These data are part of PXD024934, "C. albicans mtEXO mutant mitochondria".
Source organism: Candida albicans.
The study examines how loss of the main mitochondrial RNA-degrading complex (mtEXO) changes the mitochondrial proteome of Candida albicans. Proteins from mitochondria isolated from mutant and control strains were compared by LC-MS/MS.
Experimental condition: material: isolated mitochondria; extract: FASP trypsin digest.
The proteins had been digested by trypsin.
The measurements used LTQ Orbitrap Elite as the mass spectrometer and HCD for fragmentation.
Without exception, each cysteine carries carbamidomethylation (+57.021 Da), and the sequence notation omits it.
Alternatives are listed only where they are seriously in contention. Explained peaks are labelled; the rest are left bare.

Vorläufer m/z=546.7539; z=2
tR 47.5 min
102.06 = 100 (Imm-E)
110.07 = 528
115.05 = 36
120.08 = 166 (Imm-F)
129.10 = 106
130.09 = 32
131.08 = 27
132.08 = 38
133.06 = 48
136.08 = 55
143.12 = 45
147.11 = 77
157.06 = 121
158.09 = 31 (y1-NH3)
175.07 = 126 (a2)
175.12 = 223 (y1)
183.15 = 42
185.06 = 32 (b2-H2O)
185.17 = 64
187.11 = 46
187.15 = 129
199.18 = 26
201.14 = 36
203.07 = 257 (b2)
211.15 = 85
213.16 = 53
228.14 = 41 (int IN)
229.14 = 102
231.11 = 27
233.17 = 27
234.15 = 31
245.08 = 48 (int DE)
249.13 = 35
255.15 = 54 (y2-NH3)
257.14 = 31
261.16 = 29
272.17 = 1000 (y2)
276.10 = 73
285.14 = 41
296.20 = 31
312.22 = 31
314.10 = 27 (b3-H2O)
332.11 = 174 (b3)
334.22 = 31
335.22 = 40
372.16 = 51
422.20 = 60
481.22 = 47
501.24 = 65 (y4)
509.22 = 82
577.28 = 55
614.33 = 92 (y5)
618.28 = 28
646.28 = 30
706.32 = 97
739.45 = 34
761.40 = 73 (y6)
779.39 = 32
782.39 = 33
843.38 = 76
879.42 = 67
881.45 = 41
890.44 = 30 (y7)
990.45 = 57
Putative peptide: SDEFINDPR
Posterior probability: 99%
Molecular formula: C46H69N13O18 | Precursor error: +4.5 ppm | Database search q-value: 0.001 | From protein: F1F0 ATP synthase subunit i (ATP18, A0A1D8PG50) | Position in protein: 39-47 | Precursor neutral mass: 1091.493 Da | Order not shown by the fragments: S1-D2, N6-D7